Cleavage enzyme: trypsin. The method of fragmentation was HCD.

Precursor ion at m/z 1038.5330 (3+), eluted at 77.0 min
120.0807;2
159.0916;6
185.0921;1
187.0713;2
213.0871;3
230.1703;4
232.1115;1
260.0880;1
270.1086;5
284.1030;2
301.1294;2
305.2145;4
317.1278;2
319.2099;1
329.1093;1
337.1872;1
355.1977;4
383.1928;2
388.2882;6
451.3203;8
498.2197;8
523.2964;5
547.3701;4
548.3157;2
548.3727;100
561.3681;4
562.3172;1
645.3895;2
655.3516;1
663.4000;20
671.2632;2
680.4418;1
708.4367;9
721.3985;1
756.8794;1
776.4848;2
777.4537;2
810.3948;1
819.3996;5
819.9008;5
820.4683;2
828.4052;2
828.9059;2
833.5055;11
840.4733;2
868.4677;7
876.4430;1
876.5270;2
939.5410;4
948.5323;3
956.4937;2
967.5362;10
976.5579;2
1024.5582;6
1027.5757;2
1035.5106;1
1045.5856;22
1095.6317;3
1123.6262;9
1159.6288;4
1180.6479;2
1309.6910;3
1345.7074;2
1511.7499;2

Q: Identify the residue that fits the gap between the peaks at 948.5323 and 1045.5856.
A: The gap comes to 97.0533. The residue that fits is proline (P), residue mass 97.0528.

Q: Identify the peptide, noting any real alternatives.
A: FGAK(tmtpro)C(cam)VGVGESDGSIWNPDGIDPK(tmtpro)
Match confidence: confident

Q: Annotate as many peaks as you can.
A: 451.3203 (y1), 548.3727 (y2), 663.4000 (y3), 776.4848 (y4), 833.5055 (y5), 948.5323 (y6), 1045.5856 (y7), 523.2964 (y7++), 1159.6288 (y8), 1345.7074 (y9), 708.4367 (b4), 868.4677 (b5), 967.5362 (b6), 1024.5582 (b7), 1123.6262 (b8), 562.3172 (b8++), 1180.6479 (b9), 1309.6910 (b10), 655.3516 (b10++), 1511.7499 (b12), 828.4052 (b14++), 645.3895 (y3-H2O), 1027.5757 (y7-H2O), 819.3996 (b14-H2O++), 680.4418 (a4), 840.4733 (a5), 939.5410 (a6), 1095.6317 (a8), 185.0921 (PD-CO internal), 187.0713 (GE internal), 213.0871 (PD internal), 260.0880 (SDG internal), 270.1086 (PDG internal), 301.1294 (WN internal), 317.1278 (C(cam)VG internal), 383.1928 (PDGI internal), 498.2197 (PDGID internal), 561.3681 (GAK(tmtpro) internal), 721.3985 (GAK(tmtpro)C(cam) internal), 120.0807 (immonium F), 159.0916 (immonium W), 305.2145 (intact tag), 819.9008 (b14-H2O++ M+1), 828.9059 (b14++ M+1)